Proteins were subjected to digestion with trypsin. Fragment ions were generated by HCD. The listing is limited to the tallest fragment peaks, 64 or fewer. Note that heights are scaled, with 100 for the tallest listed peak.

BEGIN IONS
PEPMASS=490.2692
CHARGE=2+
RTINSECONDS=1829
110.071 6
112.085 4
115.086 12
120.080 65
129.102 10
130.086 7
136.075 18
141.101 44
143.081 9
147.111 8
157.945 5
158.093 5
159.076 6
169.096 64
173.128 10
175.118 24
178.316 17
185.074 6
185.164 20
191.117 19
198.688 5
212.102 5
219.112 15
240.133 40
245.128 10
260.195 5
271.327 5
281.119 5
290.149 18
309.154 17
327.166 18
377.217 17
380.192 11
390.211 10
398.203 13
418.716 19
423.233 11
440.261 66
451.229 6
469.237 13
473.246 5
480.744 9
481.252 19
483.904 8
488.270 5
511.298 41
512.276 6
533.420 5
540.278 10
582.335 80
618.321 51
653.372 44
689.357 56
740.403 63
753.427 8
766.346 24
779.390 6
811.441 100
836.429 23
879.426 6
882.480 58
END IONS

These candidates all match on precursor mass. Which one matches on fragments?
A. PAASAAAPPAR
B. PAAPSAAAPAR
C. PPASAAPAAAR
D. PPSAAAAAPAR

The answer is A, PAASAAAPPAR.

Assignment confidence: 0.99
Annotated peaks: 175.118 (y_1), 440.261 (y_4), 511.298 (y_5), 582.335 (y_6), 653.372 (y_7), 740.403 (y_8), 811.441 (y_9), 882.480 (y_10), 169.096 (b_2), 240.133 (b_3), 327.166 (b_4), 398.203 (b_5), 469.237 (b_6), 540.278 (b_7), 158.093 (y_1-17), 423.233 (y_4-17), 309.154 (b_4-18), 380.192 (b_5-18), 451.229 (b_6-18), 141.101 (a_2), 115.086 (int AA-28), 143.081 (int AA), 159.076 (int AS)